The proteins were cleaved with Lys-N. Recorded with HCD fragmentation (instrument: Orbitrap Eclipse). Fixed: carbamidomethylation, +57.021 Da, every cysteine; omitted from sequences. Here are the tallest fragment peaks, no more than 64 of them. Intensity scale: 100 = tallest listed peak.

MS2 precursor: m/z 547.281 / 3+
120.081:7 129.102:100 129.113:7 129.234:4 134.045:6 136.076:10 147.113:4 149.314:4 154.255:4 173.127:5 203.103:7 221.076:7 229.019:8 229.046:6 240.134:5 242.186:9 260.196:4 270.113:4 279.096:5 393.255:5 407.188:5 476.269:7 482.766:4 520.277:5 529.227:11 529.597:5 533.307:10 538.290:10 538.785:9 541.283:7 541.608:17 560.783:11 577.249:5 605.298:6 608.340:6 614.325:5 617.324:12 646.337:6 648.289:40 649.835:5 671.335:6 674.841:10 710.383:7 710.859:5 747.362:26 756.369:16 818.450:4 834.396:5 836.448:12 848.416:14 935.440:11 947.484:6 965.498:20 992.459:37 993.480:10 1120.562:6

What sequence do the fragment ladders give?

A neutral mass of 1638.821 Da follows from the precursor at m/z 547.281 with charge 3+.

Take water plus a proton (19.018) as the start and read the y series from the C-terminus:
y1 134.045: +115.027 = D
y2 221.076: +87.031 = S
y ion 577.249: +356.173 = a stretch that the mass alone does not identify
y ion 648.289: +71.040 = A
y ion 747.362: +99.073 = V
y ion 848.416: +101.054 = T
y ion 935.440: +87.024 = S
y ion 992.459: +57.019 = G
y ion 1120.562: +128.103 = K
What is left from the last y ion to MH+: 519.27 = a stretch that the mass alone does not identify

Beginning at a proton (1.007), read the b ions from the N-terminus:
b ion 407.188: +406.181 = a stretch that the mass alone does not identify
b ion 520.277: +113.089 = L/I

Sequence with mass gaps: <gap 406.181>LKGSTVA<gap 356.173>SD. L = Leu or Ile.

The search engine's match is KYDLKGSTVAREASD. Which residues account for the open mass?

406.181 = KYD (calculated 406.185)
356.173 = REA (calculated 356.181)
Peptide mass: 1638.821 Da (calculated).

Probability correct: 99%
Annotation: y1 134.045, y2 221.076, y5 577.249, y6 648.289, y7 747.362, y8 848.416, y9 935.440, y10 992.459, y11 1120.562, y11²⁺ 560.783, y12²⁺ 617.324, y13²⁺ 674.841, y14²⁺ 756.369, b3 407.188, b4 520.277, b13²⁺ 710.383, precursor-H2O³⁺ 541.283, precursor-NH3³⁺ 541.608, internal LK 242.186, internal YD 279.096, R immonium 129.113, Y immonium 136.076